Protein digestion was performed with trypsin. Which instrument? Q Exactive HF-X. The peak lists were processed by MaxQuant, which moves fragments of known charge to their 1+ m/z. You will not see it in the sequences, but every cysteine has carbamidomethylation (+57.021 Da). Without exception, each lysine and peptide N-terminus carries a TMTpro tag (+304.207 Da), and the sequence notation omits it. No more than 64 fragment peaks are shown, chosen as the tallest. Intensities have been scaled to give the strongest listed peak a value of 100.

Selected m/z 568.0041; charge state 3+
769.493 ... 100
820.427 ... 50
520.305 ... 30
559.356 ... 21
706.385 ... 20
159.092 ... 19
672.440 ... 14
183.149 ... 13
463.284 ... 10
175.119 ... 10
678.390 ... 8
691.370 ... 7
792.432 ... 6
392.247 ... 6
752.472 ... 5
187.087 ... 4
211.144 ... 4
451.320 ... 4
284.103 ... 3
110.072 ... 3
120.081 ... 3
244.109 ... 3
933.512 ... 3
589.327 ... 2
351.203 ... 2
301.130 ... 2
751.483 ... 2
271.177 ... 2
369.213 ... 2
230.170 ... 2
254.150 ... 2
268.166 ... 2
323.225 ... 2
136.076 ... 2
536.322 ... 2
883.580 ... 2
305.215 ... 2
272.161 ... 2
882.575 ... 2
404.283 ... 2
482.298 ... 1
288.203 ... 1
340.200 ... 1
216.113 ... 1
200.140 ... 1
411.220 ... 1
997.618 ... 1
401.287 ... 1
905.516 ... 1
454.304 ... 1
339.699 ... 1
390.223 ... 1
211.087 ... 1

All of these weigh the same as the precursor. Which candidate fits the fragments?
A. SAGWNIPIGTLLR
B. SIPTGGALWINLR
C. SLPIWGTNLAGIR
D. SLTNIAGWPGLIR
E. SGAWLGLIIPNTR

A, SAGWNIPIGTLLR. b and y ions matched in the spectrum: 13 for A, 4 for B, 3 for C, 4 for D and 4 for E.

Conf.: 0.99
Peak annotations:
- 159.09: immonium W
- 175.12: y1
- 183.15: internal-IP-28
- 211.14: internal-IP
- 216.11: internal-GW-28
- 244.11: internal-GW
- 254.15: internal-IGT-18
- 268.17: internal-PIG
- 271.18: y2-17
- 272.16: internal-IGT
- 288.20: y2
- 301.13: internal-WN
- 305.22: intact tag
- 369.21: internal-PIGT
- 392.25: b1
- 401.29: y3
- 463.28: b2
- 482.30: internal-PIGTL
- 520.31: b3
- 559.36: y5
- 672.44: y6
- 678.39: a4
- 706.39: b4
- 751.48: y7-18
- 752.47: y7-17
- 769.49: y7
- 792.43: a5
- 820.43: b5
- 882.58: y8
- 883.58: y8 iso1
- 905.52: a6
- 933.51: b6